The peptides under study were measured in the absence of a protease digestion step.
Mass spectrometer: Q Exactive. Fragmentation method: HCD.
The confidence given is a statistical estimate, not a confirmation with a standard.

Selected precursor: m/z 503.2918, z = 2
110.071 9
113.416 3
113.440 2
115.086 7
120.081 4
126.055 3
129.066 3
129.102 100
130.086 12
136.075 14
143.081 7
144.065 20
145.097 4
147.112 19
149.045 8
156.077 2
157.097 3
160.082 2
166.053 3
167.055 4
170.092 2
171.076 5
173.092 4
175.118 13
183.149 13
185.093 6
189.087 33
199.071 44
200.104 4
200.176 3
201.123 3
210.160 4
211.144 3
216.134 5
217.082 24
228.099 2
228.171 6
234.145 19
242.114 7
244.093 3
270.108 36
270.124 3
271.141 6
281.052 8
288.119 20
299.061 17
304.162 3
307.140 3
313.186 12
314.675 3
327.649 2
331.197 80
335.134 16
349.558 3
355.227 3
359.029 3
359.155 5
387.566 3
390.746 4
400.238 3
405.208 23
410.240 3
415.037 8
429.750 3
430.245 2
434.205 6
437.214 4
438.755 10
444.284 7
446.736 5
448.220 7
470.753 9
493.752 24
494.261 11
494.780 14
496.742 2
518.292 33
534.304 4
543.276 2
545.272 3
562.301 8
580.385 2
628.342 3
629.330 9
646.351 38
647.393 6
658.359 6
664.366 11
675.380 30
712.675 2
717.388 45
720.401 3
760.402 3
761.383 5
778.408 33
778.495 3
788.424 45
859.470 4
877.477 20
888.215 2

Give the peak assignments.
129.10  y1-H2O
130.09  y1-NH3
136.08  immonium Y
147.11  y1
200.18  a2
210.16  b2-H2O
211.14  b2-NH3
216.13  y2-H2O
228.17  b2
234.15  y2
271.14  internal-VNG
313.19  y3-H2O
331.20  y3
335.13  internal-NGY
430.25  b8++
434.21  internal-VNGY
444.28  y4
448.22  internal-NGYI
494.78  p-NH3++
534.30  a5
545.27  b5-NH3
562.30  b5
646.35  y6-H2O
658.36  b6-NH3
664.37  y6
675.38  b6
760.40  y7-H2O
761.38  y7-NH3
778.41  y7
859.47  b8
877.48  y8

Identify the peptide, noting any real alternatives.
#1 KVNGYIPSK - high

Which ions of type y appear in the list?
y1, y2, y3, y4, y6, y7 and y8.

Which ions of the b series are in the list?
b2, b5, b6 and b8.

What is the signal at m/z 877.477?
For m/z 877.477, the assignment is y8: the last 8 residues (VNGYIPSK), charge 1+.

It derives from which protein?
Contactin-5 (CNTN5, O94779), residues 336 to 344.